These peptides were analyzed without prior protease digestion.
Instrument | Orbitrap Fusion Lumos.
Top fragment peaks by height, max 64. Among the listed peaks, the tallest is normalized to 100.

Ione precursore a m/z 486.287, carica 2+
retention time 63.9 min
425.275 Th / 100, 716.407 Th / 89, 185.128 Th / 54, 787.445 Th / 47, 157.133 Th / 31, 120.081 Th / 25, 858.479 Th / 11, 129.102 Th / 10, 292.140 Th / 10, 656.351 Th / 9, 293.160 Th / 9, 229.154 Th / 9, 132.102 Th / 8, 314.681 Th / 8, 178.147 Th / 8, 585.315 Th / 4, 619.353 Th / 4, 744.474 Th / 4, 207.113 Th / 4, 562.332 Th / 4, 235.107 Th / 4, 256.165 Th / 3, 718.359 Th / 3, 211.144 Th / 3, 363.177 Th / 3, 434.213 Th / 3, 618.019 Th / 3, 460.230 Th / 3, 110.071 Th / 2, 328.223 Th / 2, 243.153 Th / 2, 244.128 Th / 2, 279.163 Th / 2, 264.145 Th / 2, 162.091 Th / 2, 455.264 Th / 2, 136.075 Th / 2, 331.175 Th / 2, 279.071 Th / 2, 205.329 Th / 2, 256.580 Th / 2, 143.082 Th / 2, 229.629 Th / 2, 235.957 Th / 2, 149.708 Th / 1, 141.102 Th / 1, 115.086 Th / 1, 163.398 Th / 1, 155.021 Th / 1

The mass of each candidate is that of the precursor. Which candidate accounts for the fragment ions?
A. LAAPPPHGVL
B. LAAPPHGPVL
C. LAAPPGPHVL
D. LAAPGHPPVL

Choose D, LAAPGHPPVL.

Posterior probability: 99%
What each peak is: {"imm. H": 110.071, "int AA-CO": 115.086, "y1": 132.102, "int AA": 143.082, "a2": 157.133, "b2": 185.128, "b3": 256.165, "int PGH": 292.140, "y3": 328.223, "int APGH": 363.177, "y4": 425.275, "y5": 562.332, "int PGHPPV": 585.315, "y6": 619.353, "y7": 716.407, "y8": 787.445, "y9": 858.479}